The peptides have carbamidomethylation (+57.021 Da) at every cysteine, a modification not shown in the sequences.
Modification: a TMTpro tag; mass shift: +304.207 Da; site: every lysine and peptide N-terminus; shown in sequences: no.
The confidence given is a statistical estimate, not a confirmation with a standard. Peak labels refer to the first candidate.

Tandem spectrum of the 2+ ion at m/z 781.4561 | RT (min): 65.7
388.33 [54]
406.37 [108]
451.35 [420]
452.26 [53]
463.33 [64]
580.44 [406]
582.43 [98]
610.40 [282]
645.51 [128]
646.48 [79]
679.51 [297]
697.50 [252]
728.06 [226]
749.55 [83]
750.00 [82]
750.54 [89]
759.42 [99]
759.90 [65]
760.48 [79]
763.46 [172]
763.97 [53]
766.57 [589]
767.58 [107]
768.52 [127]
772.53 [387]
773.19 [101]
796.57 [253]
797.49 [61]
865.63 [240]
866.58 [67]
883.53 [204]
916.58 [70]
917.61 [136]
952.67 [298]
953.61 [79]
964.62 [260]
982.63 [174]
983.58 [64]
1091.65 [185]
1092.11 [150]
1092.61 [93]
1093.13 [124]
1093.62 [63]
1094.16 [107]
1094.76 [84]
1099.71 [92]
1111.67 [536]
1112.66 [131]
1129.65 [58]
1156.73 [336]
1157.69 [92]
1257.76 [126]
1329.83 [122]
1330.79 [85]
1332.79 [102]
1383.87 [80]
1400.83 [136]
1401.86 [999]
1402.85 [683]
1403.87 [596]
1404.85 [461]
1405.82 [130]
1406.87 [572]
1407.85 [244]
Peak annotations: b1 (406.37), y1 (451.35), y1 13C (452.26), b2 (463.33), y2 (580.44), a3 (582.43), b3 (610.40), y3 (679.51), b4 (697.50), y4-NH3 (749.55), y4 (766.57), y4 13C (767.58), a5 (768.52), precursor-H2O^2 (772.53), b5 (796.57), b5 13C (797.49), y5 (865.63), b6 (883.53), y6 (952.67), y6 13C (953.61), b7-H2O (964.62), b7 (982.63), b7 13C (983.58), y7 (1099.71), b8 (1111.67), b8 13C (1112.66), y8 (1156.73), y8 13C (1157.69)
Best hit: TGFSVSVEK
Conf.: very strong, 99%
Close rivals: nothing close
PTMs: only the fixed ones | Formula: C58[13C]14H118N12[15N]4O21 | Monoisotopic mass: 1560.9009 Da | Explained intensity: 48% | Bonds covered: 8 of 8 | Protein: Pericentriolar material 1 protein (PCM1, Q15154) | Location: 1226-1234 | Protein's organism: Homo sapiens | Precursor neutral mass: 1560.898 Da

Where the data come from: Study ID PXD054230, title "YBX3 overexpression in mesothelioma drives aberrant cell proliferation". Species of origin: Homo sapiens. Sample details: material: cultured cells; extract: OOPS interface (RNA-bound proteins); mixed conditions: mesothelioma patient-derived cell lines 7T, 8T, 13T and healthy primary control cells. Protein digestion was performed with trypsin. Fragmentation: CID; instrument: Orbitrap Fusion Lumos. Fragment m/z values are accurate only to about 0.5.